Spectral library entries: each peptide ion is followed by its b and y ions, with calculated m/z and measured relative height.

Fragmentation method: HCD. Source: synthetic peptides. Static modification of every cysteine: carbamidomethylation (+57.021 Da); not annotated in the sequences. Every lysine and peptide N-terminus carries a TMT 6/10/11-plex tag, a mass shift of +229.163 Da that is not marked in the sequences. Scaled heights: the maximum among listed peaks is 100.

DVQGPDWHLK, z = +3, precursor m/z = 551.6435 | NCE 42
	313.713 | 27 "y3 2+"
	345.197 | 38 "b1"
	376.276 | 80 "y1"
	406.753 | 3 "y4 2+"
	444.266 | 33 "b2"
	489.360 | 100 "y2"
	512.792 | 2 "y6 2+"
	541.303 | 2 "y7 2+"
	572.324 | 36 "b3"
	582.785 | 1 "b8 2+"
	626.419 | 27 "y3"
	629.346 | 31 "b4"
	726.398 | 2 "b5"
	812.498 | 4 "y4"
	841.425 | 66 "b6"
	927.525 | 1 "y5"
	1027.505 | 5 "b7"
	1081.599 | 1 "y7"

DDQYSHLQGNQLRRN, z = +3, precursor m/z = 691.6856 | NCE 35
	133.061 | 5 "y1"
	289.162 | 15 "y2"
	343.706 | 5 "y5 2+"
	345.197 | 32 "b1"
	429.239 | 3 "y7 2+"
	460.224 | 80 "b2"
	488.222 | 100 "b6 2+"
	493.268 | 3 "y8 2+"
	544.764 | 32 "b7 2+"
	549.810 | 8 "y9 2+"
	588.283 | 43 "b3"
	608.793 | 33 "b8 2+"
	618.339 | 12 "y10 2+"
	637.304 | 8 "b9 2+"
	661.855 | 12 "y11 2+"
	694.326 | 10 "b10 2+"
	743.387 | 8 "y12 2+"
	751.346 | 35 "b4"
	758.355 | 12 "b11 2+"
	807.416 | 58 "y13 2+"
	838.378 | 87 "b5"
	864.930 | 30 "y14 2+"
	892.948 | 20 "b13 2+"
	975.437 | 13 "b6"
	985.529 | 10 "y8"
	1088.521 | 7 "b7"

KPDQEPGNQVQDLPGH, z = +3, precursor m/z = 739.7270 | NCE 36
	156.077 | 88 "y1"
	213.098 | 23 "y2"
	294.218 | 8 "b1 2+"
	310.151 | 100 "y3"
	400.258 | 34 "b3 2+"
	423.235 | 7 "y4"
	528.808 | 35 "b5 2+"
	577.335 | 6 "b6 2+"
	587.428 | 30 "b1"
	605.845 | 6 "b7 2+"
	662.867 | 19 "b8 2+"
	666.321 | 5 "y6"
	726.896 | 60 "b9 2+"
	776.430 | 32 "b10 2+"
	799.508 | 19 "b3"
	840.459 | 13 "b11 2+"
	897.973 | 73 "b12 2+"
	954.515 | 14 "b13 2+"
	1031.552 | 14 "b15 2+"
	1056.609 | 28 "b5"

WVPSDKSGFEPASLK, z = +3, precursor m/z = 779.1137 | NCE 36
	372.744 | 3 "y5 2+"
	376.276 | 44 "y1"
	416.250 | 100 "b1"
	489.360 | 12 "y2"
	515.318 | 66 "b2"
	576.392 | 17 "y3"
	586.347 | 4 "b6 2+"
	629.863 | 3 "b7 2+"
	647.429 | 6 "y4"
	658.374 | 5 "b8 2+"
	699.403 | 1 "b4"
	731.908 | 6 "b9 2+"
	744.482 | 46 "y5"
	761.456 | 24 "y10 2+"
	796.430 | 13 "b10 2+"
	814.430 | 16 "b5"
	818.969 | 1 "y11 2+"
	862.485 | 2 "y12 2+"
	873.524 | 5 "y6"
	880.475 | 2 "b12 2+"
	911.012 | 27 "y13 2+"
	923.991 | 2 "b13 2+"
	960.546 | 6 "y14 2+"
	980.533 | 1 "b14 2+"
	1020.593 | 2 "y7"
	1164.646 | 3 "y9"

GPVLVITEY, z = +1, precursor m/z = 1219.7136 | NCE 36
	287.192 | 14 "b1"
	384.244 | 6 "b2"
	483.313 | 55 "b3"
	596.397 | 100 "b4"
	695.465 | 49 "b5"
	808.549 | 12 "b6"
	909.597 | 4 "b7"
	1038.640 | 1 "b8"

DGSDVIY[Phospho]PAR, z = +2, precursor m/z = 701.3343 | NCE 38
	175.119 | 100 "y1"
	246.156 | 4 "y2"
	343.209 | 46 "y3"
	345.197 | 58 "b1"
	402.219 | 8 "b2"
	489.251 | 9 "b3"
	586.238 | 14 "y4"
	604.278 | 82 "b4"
	699.323 | 10 "y5"
	703.346 | 50 "b5"
	798.391 | 31 "y6"
	816.430 | 29 "b6"
	913.418 | 3 "y7"
	1000.450 | 2 "y8"
	1057.471 | 18 "y9"
	1059.460 | 17 "b7"
	1156.512 | 1 "b8"
	1227.550 | 7 "b9"

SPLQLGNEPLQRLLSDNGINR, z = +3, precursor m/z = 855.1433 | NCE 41
	175.119 | 66 "y1"
	289.162 | 10 "y2"
	317.202 | 97 "b1"
	402.246 | 4 "y3"
	414.255 | 5 "b2"
	459.267 | 56 "y4"
	527.339 | 41 "b3"
	573.310 | 100 "y5"
	579.323 | 4 "y10 2+"
	655.398 | 66 "b4"
	688.337 | 7 "y6"
	748.421 | 20 "y13 2+"
	768.482 | 14 "b5"
	775.369 | 12 "y7"
	781.946 | 4 "b12 2+"
	825.503 | 10 "b6"
	838.488 | 2 "b13 2+"
	888.453 | 12 "y8"
	898.474 | 3 "y16 2+"
	939.546 | 9 "b7"
	955.016 | 3 "y17 2+"
	996.060 | 4 "b16 2+"
	1001.537 | 12 "y9"
	1068.589 | 13 "b8"
	1081.592 | 3 "b18 2+"
	1124.114 | 3 "y20 2+"
	1195.156 | 3 "b20 2+"
	1675.969 | 3 "b13"

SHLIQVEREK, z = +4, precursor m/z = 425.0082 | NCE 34
	227.634 | 15 "b2 2+"
	284.176 | 13 "b3 2+"
	317.202 | 8 "b1"
	331.213 | 8 "y3 2+"
	340.718 | 2 "b4 2+"
	376.276 | 49 "y1"
	377.563 | 1 "y7 3+"
	395.735 | 5 "y4 2+"
	404.748 | 6 "b5 2+"
	441.252 | 2 "b9 3+"
	445.269 | 24 "y5 2+"
	454.261 | 82 "b2"
	460.944 | 1 "y9 3+"
	505.318 | 5 "y2"
	509.298 | 100 "y6 2+"
	565.840 | 74 "y7 2+"
	567.345 | 24 "b3"
	622.382 | 11 "y8 2+"
	680.429 | 2 "b4"

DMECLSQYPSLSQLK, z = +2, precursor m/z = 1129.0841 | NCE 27
	345.197 | 18 "b1"
	376.276 | 40 "y1"
	476.238 | 10 "b2"
	489.360 | 18 "y2"
	605.280 | 23 "b3"
	617.418 | 11 "y3"
	704.450 | 23 "y4"
	765.311 | 15 "b4"
	817.534 | 5 "y5"
	878.395 | 27 "b5"
	904.567 | 6 "y6"
	965.427 | 18 "b6"
	1001.619 | 100 "y7"
	1093.486 | 38 "b7"
	1164.683 | 29 "y8"
	1256.549 | 51 "b8"
	1292.741 | 7 "y9"
	1379.773 | 13 "y10"
	1440.634 | 1 "b10"
	1492.857 | 3 "y11"
	1553.718 | 4 "b11"
	1652.888 | 3 "y12"
	1768.808 | 2 "b13"
	1881.892 | 2 "b14"

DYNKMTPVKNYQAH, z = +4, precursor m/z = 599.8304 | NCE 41
	156.077 | 100 "y1"
	227.114 | 21 "y2"
	345.197 | 15 "b1"
	355.172 | 1 "y3"
	490.284 | 34 "b4 2+"
	508.260 | 7 "b2"
	555.805 | 18 "b5 2+"
	589.014 | 11 "b9 3+"
	592.339 | 9 "y11 3+"
	593.333 | 2 "y8 2+"
	606.328 | 21 "b6 2+"
	622.303 | 4 "b3"
	627.029 | 20 "b10 3+"
	654.855 | 1 "b7 2+"
	681.383 | 7 "b11 3+"
	704.389 | 6 "b8 2+"
	724.069 | 8 "b12 3+"
	747.748 | 1 "b13 3+"
	979.561 | 1 "b4"
	1185.658 | 1 "y8"
	1211.649 | 2 "b6"

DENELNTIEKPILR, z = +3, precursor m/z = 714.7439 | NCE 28
	175.119 | 56 "y1"
	345.197 | 22 "b1"
	428.303 | 100 "y5 2+"
	474.240 | 11 "b2"
	492.824 | 11 "y6 2+"
	498.340 | 28 "y4"
	549.366 | 11 "y7 2+"
	588.283 | 11 "b3"
	599.890 | 17 "y8 2+"
	656.911 | 11 "y9 2+"
	713.453 | 33 "y10 2+"
	717.325 | 33 "b4"
	822.946 | 50 "b10 2+"
	830.409 | 17 "b5"
	834.996 | 11 "y12 2+"
	855.598 | 6 "y5"
	899.517 | 17 "y13 2+"
	928.014 | 11 "b12 2+"
	944.452 | 11 "b6"
	984.556 | 33 "b13 2+"
	1045.500 | 6 "b7"
	1287.627 | 11 "b9"

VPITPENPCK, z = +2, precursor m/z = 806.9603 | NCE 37
	329.239 | 100 "b1"
	376.276 | 40 "y1"
	426.291 | 8 "b2"
	487.252 | 4 "y6 2+"
	536.306 | 9 "y2"
	537.776 | 3 "y7 2+"
	539.375 | 13 "b3"
	633.359 | 97 "y3"
	640.423 | 14 "b4"
	642.845 | 3 "y9 2+"
	747.402 | 31 "y4"
	866.518 | 4 "b6"
	876.445 | 6 "y5"
	973.497 | 60 "y6"
	980.561 | 5 "b7"
	1074.545 | 17 "y7"
	1187.629 | 2 "y8"
	1284.682 | 34 "y9"